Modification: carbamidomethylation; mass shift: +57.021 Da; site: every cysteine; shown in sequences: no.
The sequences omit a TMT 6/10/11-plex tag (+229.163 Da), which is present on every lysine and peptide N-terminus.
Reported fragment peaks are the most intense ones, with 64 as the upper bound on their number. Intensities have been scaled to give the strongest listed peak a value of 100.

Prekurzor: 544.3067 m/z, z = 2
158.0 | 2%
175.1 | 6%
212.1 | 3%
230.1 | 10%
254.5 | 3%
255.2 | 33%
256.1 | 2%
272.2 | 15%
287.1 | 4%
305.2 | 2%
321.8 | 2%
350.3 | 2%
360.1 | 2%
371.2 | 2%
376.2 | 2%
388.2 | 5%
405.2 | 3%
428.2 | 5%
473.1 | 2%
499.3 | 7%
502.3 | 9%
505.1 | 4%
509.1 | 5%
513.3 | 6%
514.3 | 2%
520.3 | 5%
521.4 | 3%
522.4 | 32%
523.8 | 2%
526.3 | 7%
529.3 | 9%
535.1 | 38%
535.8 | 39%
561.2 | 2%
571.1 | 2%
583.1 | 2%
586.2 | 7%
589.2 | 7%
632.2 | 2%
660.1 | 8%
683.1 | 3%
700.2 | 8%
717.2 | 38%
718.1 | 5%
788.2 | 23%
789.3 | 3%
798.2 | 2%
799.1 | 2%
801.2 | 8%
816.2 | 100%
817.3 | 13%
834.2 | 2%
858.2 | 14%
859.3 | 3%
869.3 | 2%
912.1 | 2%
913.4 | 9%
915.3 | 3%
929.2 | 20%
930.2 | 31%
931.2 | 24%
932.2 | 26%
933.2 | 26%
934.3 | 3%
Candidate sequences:
1. GTNSAGVPR, probability 0.99
Mods: only the fixed ones; Formula: C42[13C]4H79N14[15N]O15; Monoisotopic mass: 1086.5985 Da; Precursor error: +0.4 ppm; Matched intensity: 44%; Bond coverage: 8 of 8; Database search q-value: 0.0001; From protein: Synaptic vesicle 2-related protein (Svop, Q8BFT9); Organism: Mus musculus
Marked peaks:
175.1  y1
272.2  y2
287.1  b1
360.1  a2
388.2  b2
428.2  y4
499.3  y5
502.3  b3
535.1  precursor-18^2+
586.2  y6
589.2  b4
660.1  b5
700.2  y7 or b6-17
717.2  b6
718.1  b6 13C
801.2  y8
816.2  b7
817.3  b7 13C
913.4  b8

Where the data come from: Sample from Mus musculus. The proteins were cleaved with trypsin. Frag. method: CID. Expect fragment mass errors of up to 0.5 m/z.